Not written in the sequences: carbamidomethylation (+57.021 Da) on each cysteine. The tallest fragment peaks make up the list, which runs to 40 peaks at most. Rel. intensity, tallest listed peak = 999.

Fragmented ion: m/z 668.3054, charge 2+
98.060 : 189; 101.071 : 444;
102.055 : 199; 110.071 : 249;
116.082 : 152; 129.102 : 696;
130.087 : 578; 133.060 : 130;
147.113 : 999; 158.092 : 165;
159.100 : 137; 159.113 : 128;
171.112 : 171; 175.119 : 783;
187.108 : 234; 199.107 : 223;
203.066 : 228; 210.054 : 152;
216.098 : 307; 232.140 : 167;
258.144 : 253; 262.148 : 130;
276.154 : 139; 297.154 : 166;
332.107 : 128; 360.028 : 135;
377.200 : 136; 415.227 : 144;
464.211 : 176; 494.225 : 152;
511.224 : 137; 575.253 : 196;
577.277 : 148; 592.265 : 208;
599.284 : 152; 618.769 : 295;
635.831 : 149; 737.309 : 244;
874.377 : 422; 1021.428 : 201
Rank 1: VSQFHCAETEK, 0.99
Molecular formula: C56H86N16O20S
Calculated monoisotopic mass: 1334.5925 Da
Mass error: +2.8 ppm
Intensity explained: 63%
Bonds covered: 9 of 10
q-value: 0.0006
Source protein: 2,3-bisphosphoglycerate-independent phosphoglycerate mutase (ipgm-1, G5EFZ1)
Species: Caenorhabditis elegans
Order not fixed by the main ion series: A7-E8
Fragment assignments:
98.060 : 189 (n/a); 101.071 : 444 (Q immonium);
102.055 : 199 (E immonium); 110.071 : 249 (H immonium);
116.082 : 152 (n/a); 129.102 : 696 (y1-H2O);
130.087 : 578 (y1-NH3); 133.060 : 130 (n/a);
147.113 : 999 (y1); 158.092 : 165 (n/a);
159.100 : 137 (n/a); 159.113 : 128 (a2);
171.112 : 171 (n/a); 175.119 : 783 (n/a);
187.108 : 234 (b2); 199.107 : 223 (n/a);
203.066 : 228 (n/a); 210.054 : 152 (n/a);
216.098 : 307 (internal-SQ); 232.140 : 167 (n/a);
258.144 : 253 (y2-H2O); 262.148 : 130 (n/a);
276.154 : 139 (y2); 297.154 : 166 (b3-H2O);
332.107 : 128 (n/a); 360.028 : 135 (n/a);
377.200 : 136 (y3); 415.227 : 144 (n/a);
464.211 : 176 (n/a); 494.225 : 152 (n/a);
511.224 : 137 (y8(2+)); 575.253 : 196 (y9(2+));
577.277 : 148 (y5); 592.265 : 208 (n/a);
599.284 : 152 (b5); 618.769 : 295 (y10(2+));
635.831 : 149 (n/a); 737.309 : 244 (y6);
874.377 : 422 (y7); 1021.428 : 201 (y8)

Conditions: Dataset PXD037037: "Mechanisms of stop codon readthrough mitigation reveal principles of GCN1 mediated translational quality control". The study's record names Caenorhabditis elegans and Homo sapiens. For digestion, trypsin was used. Note that the data were acquired on Q Exactive HF with HCD fragmentation.